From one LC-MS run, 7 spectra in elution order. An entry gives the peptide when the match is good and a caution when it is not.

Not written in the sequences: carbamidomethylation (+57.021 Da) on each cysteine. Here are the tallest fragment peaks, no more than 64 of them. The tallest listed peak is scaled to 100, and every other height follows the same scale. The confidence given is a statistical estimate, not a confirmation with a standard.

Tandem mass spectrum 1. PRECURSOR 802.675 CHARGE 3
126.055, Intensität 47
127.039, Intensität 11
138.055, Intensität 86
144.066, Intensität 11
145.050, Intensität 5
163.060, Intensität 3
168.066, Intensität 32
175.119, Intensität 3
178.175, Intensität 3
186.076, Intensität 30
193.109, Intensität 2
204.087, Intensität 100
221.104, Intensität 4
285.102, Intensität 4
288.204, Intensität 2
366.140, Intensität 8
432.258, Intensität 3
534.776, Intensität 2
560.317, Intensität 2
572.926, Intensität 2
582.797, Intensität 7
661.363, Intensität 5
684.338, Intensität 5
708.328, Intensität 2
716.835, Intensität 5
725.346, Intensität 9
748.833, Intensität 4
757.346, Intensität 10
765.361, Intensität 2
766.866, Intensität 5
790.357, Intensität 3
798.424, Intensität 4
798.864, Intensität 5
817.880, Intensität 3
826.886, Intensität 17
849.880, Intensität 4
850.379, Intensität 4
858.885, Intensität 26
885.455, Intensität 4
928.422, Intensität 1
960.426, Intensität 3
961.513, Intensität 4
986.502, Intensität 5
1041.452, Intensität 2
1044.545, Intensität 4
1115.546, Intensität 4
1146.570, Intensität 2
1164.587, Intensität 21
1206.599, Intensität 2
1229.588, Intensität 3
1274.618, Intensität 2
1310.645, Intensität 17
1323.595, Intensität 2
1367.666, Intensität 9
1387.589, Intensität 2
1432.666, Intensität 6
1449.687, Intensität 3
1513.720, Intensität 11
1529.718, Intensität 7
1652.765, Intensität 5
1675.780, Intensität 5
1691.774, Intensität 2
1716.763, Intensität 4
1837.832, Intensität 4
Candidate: HM[Oxidation]N[Glycan:HexNAc2Hex3]ETSHTQGSLR (0.90)
Peak labels:
* 175.12 = y1
* 288.20 = y2
* 432.26 = y4
* 560.32 = y5
* 661.36 = y6
* 798.42 = y7
* 885.46 = y8
* 986.50 = y9
* 1115.55 = y10
* 1229.59 = y11
* 285.10 = b2
* 221.10 = b2-CH4SO
* 138.06 = HexNAc fragment
* 144.07 = HexNAc fragment
* 168.07 = HexNAc-2H2O
* 186.08 = HexNAc-H2O
* 204.09 = HexNAc
* 366.14 = HexHexNAc
* 572.93 = Y1(3+)
* 757.35 = Y0(2+)
* 858.89 = Y1(2+)
* 960.43 = Y2(2+)
* 1041.45 = Y3(2+)
* 1716.76 = Y1

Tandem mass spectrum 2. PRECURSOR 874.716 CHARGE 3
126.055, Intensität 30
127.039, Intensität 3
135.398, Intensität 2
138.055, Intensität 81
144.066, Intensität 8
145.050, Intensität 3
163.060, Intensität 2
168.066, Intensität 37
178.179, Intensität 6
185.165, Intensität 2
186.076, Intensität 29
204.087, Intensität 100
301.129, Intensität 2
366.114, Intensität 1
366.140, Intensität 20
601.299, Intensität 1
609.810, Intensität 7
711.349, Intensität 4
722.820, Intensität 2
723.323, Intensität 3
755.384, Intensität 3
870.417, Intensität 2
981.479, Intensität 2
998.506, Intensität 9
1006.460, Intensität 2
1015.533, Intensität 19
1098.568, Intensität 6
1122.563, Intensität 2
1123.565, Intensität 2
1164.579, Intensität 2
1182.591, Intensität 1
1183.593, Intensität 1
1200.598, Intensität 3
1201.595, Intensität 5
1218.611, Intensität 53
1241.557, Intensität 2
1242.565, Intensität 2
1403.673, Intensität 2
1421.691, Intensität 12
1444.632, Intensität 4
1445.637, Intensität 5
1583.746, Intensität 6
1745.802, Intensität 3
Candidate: no peptide assigned

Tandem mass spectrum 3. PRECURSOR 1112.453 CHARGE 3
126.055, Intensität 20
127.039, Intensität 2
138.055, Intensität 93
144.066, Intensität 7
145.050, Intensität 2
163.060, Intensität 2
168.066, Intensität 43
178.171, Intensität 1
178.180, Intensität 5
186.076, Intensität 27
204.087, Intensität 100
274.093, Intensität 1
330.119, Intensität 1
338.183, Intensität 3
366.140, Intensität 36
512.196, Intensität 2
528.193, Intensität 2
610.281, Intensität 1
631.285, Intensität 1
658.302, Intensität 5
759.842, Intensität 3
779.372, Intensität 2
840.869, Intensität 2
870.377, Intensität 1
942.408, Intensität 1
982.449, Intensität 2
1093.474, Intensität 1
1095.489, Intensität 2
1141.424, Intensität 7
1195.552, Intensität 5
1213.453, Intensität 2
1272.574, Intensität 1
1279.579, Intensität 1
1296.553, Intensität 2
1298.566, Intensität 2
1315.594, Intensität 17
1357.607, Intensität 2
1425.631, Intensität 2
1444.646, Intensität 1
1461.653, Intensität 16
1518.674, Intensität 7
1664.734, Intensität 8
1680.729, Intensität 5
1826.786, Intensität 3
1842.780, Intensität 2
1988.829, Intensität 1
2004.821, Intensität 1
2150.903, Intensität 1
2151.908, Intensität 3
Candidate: KNASNMEYR carrying about 2223 Da of N-glycan of unsettled composition (0.90)
Peak labels:
* 338.18 = y2
* 870.38 = y7
* 138.06 = HexNAc fragment
* 144.07 = HexNAc fragment
* 168.07 = HexNAc-2H2O
* 186.08 = HexNAc-H2O
* 204.09 = HexNAc
* 366.14 = HexHexNAc
* 512.20 = HexHexNAcFuc
* 528.19 = Hex2HexNAc
* 658.30 = Y1(2+)
* 759.84 = Y2(2+)
* 840.87 = Y3(2+)
* 1315.59 = Y1
* 1461.65 = Y1+Fuc
* 1518.67 = Y2
* 1664.73 = Y2+Fuc
* 1680.73 = Y3
* 1842.78 = Y4
* 2004.82 = Y5

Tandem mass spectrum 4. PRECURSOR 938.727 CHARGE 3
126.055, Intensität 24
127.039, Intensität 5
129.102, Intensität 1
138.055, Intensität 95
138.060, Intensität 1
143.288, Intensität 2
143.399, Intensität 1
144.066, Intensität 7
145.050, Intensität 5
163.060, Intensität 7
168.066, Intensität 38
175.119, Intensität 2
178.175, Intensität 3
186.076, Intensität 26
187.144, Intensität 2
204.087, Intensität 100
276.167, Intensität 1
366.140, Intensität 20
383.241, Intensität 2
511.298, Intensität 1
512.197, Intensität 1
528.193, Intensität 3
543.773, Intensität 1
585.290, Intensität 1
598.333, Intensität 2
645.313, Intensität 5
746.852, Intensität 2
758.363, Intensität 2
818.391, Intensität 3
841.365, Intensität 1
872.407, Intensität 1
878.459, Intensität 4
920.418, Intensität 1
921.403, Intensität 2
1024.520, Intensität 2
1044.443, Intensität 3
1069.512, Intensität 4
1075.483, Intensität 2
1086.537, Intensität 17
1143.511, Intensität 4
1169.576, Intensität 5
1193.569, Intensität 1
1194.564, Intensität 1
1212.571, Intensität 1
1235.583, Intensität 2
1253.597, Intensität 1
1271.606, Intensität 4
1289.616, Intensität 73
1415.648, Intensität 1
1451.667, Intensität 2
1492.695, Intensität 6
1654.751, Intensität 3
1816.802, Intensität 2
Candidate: TLN[Glycan:HexNAc3Hex6Fuc1]CSGAHVK (0.90)
Peak labels:
* 383.24 = y3
* 511.30 = y5
* 598.33 = y6
* 758.36 = y7
* 872.41 = y8
* 841.37 = b8
* 129.10 = y1-H2O
* 187.14 = a2
* 138.06 = HexNAc fragment
* 144.07 = HexNAc fragment
* 168.07 = HexNAc-2H2O
* 186.08 = HexNAc-H2O
* 204.09 = HexNAc
* 366.14 = HexHexNAc
* 512.20 = HexHexNAcFuc
* 528.19 = Hex2HexNAc
* 543.77 = Y0(2+)
* 645.31 = Y1(2+)
* 746.85 = Y2(2+)
* 1086.54 = Y0
* 1289.62 = Y1
* 1492.70 = Y2
* 1654.75 = Y3
* 1816.80 = Y4

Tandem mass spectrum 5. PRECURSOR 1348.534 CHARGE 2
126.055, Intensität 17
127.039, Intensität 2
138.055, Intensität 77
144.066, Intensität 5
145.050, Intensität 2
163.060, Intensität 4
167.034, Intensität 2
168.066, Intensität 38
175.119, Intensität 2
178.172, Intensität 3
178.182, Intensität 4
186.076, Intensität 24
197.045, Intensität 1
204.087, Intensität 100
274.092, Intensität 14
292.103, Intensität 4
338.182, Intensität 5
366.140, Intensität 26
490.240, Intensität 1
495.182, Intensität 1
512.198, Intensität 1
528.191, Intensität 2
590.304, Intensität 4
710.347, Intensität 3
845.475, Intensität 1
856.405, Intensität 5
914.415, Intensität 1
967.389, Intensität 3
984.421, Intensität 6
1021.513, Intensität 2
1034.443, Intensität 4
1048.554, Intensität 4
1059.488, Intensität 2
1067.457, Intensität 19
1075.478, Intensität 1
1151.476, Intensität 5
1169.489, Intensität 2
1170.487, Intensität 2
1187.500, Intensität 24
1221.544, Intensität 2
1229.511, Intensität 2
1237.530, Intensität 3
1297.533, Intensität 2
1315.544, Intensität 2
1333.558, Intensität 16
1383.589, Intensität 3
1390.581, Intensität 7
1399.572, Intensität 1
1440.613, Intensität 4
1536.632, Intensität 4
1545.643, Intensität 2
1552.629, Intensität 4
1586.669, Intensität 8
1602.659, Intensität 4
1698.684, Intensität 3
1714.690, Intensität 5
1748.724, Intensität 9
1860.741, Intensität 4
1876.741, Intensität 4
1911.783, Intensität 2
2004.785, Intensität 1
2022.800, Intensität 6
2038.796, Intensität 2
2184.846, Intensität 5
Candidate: NASNMEYR with an N-glycan of about 1712 Da, composition not settled (0.90)
Peak labels:
* 175.12 = y1
* 338.18 = y2
* 138.06 = HexNAc fragment
* 144.07 = HexNAc fragment
* 168.07 = HexNAc-2H2O
* 186.08 = HexNAc-H2O
* 204.09 = HexNAc
* 366.14 = HexHexNAc
* 512.20 = HexHexNAcFuc
* 528.19 = Hex2HexNAc
* 984.42 = Y0
* 1187.50 = Y1
* 1333.56 = Y1+Fuc
* 1390.58 = Y2
* 1536.63 = Y2+Fuc
* 1552.63 = Y3
* 1714.69 = Y4
* 1876.74 = Y5

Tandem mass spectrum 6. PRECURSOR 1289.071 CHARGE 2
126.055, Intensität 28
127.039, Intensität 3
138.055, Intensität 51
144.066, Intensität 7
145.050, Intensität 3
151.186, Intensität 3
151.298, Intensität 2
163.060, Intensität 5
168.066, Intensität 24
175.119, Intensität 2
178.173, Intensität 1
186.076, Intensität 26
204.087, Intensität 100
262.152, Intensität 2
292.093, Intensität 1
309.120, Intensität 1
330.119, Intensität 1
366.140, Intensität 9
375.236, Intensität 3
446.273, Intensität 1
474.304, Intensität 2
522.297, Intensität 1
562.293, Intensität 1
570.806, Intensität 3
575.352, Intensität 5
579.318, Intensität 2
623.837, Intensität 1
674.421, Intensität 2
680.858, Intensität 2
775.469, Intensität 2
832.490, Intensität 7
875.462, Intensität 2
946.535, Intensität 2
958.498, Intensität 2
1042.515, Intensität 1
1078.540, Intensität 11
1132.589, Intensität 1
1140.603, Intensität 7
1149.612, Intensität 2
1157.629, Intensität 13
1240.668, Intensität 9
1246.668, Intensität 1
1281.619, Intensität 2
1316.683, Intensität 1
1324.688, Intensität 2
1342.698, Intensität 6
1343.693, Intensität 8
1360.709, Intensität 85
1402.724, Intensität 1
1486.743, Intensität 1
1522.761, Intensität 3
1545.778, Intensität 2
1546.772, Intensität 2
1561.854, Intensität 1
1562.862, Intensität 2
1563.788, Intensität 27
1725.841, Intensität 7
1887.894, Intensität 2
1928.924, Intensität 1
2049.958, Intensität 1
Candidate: NPN[Glycan:HexNAc3Hex5]GTVTVISR (0.90)
Peak labels:
* 175.12 = y1
* 262.15 = y2
* 375.24 = y3
* 474.30 = y4
* 575.35 = y5
* 674.42 = y6
* 775.47 = y7
* 832.49 = y8
* 946.54 = y9
* 522.30 = y10(2+)
* 309.12 = b3-NH3
* 138.06 = HexNAc fragment
* 144.07 = HexNAc fragment
* 168.07 = HexNAc-2H2O
* 186.08 = HexNAc-H2O
* 204.09 = HexNAc
* 366.14 = HexHexNAc
* 579.32 = Y0(2+)
* 680.86 = Y1(2+)
* 1157.63 = Y0
* 1360.71 = Y1
* 1563.79 = Y2
* 1725.84 = Y3
* 1887.89 = Y4
* 2049.96 = Y5

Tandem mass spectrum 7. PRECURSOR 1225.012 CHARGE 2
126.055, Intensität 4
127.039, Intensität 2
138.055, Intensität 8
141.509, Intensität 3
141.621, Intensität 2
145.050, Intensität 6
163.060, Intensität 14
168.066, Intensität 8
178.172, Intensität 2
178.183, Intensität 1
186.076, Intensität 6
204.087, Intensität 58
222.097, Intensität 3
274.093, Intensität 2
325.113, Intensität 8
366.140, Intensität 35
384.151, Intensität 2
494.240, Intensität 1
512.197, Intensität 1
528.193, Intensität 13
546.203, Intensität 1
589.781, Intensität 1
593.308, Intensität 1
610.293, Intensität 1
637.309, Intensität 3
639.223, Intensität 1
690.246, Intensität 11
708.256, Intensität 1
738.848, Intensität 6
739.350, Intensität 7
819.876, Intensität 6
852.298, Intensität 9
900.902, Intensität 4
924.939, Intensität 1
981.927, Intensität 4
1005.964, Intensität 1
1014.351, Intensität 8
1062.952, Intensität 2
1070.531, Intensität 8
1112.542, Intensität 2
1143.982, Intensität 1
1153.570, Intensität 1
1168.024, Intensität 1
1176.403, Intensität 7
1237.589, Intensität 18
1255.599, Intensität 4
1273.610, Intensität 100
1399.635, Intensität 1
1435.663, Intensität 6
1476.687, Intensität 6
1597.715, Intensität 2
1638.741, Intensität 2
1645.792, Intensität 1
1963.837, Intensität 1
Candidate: NYTVVMSTR plus an N-glycan near 1378 Da; its composition is open (0.90)
Peak labels:
* 494.24 = y4
* 593.31 = y5
* 138.06 = HexNAc fragment
* 168.07 = HexNAc-2H2O
* 186.08 = HexNAc-H2O
* 204.09 = HexNAc
* 366.14 = HexHexNAc
* 528.19 = Hex2HexNAc
* 637.31 = Y1(2+)
* 738.85 = Y2(2+)
* 819.88 = Y3(2+)
* 900.90 = Y4(2+)
* 981.93 = Y5(2+)
* 1070.53 = Y0
* 1273.61 = Y1
* 1476.69 = Y2
* 1638.74 = Y3
* 739.35 = Y2(2+) isotope

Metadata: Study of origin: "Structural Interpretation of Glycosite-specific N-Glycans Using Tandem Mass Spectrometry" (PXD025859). Experimental condition: organism: Mus musculus; material: brain; treatment: untreated; extract: MAX glycopeptide enrichment. Cleaved with trypsin. Spectra were recorded on Orbitrap Fusion Lumos using HCD fragmentation.